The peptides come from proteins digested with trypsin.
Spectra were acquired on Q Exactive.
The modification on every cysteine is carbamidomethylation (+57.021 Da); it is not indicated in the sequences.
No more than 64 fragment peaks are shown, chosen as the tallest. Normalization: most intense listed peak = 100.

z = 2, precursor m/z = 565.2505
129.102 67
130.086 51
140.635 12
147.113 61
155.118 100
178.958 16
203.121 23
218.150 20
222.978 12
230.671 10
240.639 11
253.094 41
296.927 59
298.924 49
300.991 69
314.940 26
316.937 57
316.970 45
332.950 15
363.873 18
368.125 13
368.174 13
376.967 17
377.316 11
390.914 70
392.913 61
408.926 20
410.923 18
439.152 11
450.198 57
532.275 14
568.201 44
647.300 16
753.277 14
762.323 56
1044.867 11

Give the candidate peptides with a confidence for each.
VMHDDAENAK - 0.99

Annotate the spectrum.
147.113 [y1], 218.150 [y2], 532.275 [y5], 647.300 [y6], 762.323 [y7], 450.198 [y8²⁺], 368.174 [b3], 129.102 [y1-H2O], 130.086 [y1-NH3], 203.121 [a2]

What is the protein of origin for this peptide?
Flagellar filament outer layer protein FlaA, putative (TDE_1408, Q73MU9), residues 76 to 85.

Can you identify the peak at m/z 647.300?
At m/z 647.300: y6, corresponding to the last 6 residues (DAENAK), charge 1+.

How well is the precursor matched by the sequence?
theoretical_mz=565.2508; error=-0.5 ppm.

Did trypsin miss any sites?
Missed sites: 0.